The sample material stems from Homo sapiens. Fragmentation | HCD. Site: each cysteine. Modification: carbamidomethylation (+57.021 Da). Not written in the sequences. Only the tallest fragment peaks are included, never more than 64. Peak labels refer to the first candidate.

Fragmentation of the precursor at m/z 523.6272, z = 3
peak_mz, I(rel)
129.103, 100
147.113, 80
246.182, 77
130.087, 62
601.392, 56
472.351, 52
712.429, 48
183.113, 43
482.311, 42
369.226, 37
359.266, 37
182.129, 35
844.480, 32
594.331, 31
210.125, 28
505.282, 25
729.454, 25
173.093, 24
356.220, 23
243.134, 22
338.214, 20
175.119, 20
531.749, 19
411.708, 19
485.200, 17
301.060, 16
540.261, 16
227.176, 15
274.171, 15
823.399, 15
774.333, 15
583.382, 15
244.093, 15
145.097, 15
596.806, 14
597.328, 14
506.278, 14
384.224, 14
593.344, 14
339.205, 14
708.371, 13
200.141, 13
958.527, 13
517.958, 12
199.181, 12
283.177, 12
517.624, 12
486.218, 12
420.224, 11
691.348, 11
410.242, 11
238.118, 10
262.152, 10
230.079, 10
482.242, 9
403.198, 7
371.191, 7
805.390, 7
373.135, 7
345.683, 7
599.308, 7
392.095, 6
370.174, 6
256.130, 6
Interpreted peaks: y1 (147.113), y2 (246.182), y3 (359.266), y4 (472.351), y5 (601.392), y6 (729.454), y7 (844.480), y8 (958.527), y1-H2O (129.103), y1-NH3 (130.087), y5-H2O (583.382), y6-NH3 (712.429), y6-H2O^2 (356.220), y9-H2O^2 (506.278), b2-H2O (210.125), b3-NH3 (339.205), b6-H2O (593.344), b6-NH3 (594.331), b7-NH3 (708.371), b8-NH3 (823.399), b8-H2O^2 (411.708), b10-H2O^2 (540.261), b11-H2O^2 (596.806), a2 (200.141), prec-H2O^3 (517.624), prec-NH3^3 (517.958), internal LL-CO (199.181), internal LL (227.176), internal ND (230.079), internal PSA-H2O (238.118), internal EL (243.134), internal DQ (244.093), internal PSA (256.130), internal PSAN (370.174), internal QEL (371.191), internal DQE (373.135), internal KPSA (384.224), internal PSAND (485.200), internal DQEL (486.218)
Candidate: QVKPSANDQELLVK
Confidence in the match: 99%
Elemental formula: C68H117N19O23; Calculated monoisotopic mass: 1567.8570 Da; Precursor mass error: +1.8 ppm; Intensity explained: 69%; Organism: Homo sapiens; Measured neutral mass: 1567.860 Da